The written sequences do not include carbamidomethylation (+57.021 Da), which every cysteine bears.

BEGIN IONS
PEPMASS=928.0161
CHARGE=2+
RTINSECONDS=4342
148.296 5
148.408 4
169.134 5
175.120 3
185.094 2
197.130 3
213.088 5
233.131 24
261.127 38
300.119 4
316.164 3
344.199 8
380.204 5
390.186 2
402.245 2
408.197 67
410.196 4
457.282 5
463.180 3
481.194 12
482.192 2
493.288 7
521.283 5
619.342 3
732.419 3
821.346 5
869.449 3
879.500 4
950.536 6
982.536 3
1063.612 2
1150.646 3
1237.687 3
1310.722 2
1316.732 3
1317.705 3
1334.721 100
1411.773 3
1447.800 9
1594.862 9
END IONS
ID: M[Oxidation]IFIPSSIAFLTTLER (99%)
PTMs: oxidation on M1 | Elemental formula: C86H139N19O24S | Theoretical neutral mass: 1853.9961 Da | Share of listed intensity explained: 83% | Protein: Estradiol 17-beta-dehydrogenase 11 (HSD17B11, Q8NBQ5) | Location: 256-271
Peak labels:
175.120 → y1+
185.094 → internal PS
197.130 → b2-CH4SO+
233.131 → a2+
261.127 → b2+
344.199 → b3-CH4SO+
380.204 → a3+
390.186 → b3-H2O+
408.197 → b3+
457.282 → b4-CH4SO+
493.288 → a4+
521.283 → b4+
619.342 → y5+
732.419 → y6+
879.500 → y7+
950.536 → y8+
1063.612 → y9+
1150.646 → y10+
1237.687 → y11+
1316.732 → y12-H2O+
1317.705 → y12-NH3+
1334.721 → y12+
1447.800 → y13+
1594.862 → y14+

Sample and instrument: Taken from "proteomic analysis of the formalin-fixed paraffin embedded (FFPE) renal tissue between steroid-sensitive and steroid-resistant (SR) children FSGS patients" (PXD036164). Organism: Homo sapiens. Sample details: material: kidney biopsy, formalin-fixed paraffin-embedded; clinical group: focal segmental glomerulosclerosis (children). The enzyme used for digestion was trypsin. Acquisition details: instrument Q Exactive HF, fragmentation HCD.